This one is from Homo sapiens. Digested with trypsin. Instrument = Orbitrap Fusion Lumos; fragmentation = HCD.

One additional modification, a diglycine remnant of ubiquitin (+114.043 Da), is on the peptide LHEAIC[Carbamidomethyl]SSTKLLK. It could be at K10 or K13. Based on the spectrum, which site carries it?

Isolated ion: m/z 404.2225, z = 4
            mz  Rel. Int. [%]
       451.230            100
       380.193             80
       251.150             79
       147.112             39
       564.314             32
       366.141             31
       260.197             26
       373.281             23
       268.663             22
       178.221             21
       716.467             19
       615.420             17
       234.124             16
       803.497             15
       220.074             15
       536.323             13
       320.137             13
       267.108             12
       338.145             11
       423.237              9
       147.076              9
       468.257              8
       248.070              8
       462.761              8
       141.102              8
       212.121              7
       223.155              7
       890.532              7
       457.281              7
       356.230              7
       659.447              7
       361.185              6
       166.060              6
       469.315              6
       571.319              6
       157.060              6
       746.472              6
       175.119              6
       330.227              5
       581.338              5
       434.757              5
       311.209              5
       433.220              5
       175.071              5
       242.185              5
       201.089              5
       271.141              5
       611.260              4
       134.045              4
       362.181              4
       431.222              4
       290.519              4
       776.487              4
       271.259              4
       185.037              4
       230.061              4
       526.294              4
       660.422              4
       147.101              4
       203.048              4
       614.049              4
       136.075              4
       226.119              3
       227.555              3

The modified residue is K10: LHEAIC[Carbamidomethyl]SSTK[GG]LLK. Placement on K10 fits y1 at 147.112, y2 at 260.197 and y3 at 373.281; placement on K13 does not.

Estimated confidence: 99%
Peak annotations: b4 = 451.230; b3 = 380.193; b2 = 251.150; y1 = 147.112; b5 = 564.314; y2 = 260.197; y3 = 373.281; y5 = 716.467; y4 = 615.420; y6 = 803.497; internal C[Carbamidomethyl]S-CO = 220.074; a5 = 536.323; internal HEA-H2O = 320.137; internal HE = 267.108; internal HEA = 338.145; a4 = 423.237; internal SS-CO = 147.076; internal C[Carbamidomethyl]S = 248.070; a2 = 223.155; y7 = 890.532; internal K[GG]L = 356.230; internal K[GG]LL = 469.315; internal SS-H2O = 157.060; b4-H2O = 433.220; internal SS = 175.071; y2-H2O = 242.185; internal EA = 201.089; b3-H2O = 362.181; internal STK[GG] = 431.222; internal C[Carbamidomethyl]S-H2O = 230.061; b4^2 = 226.119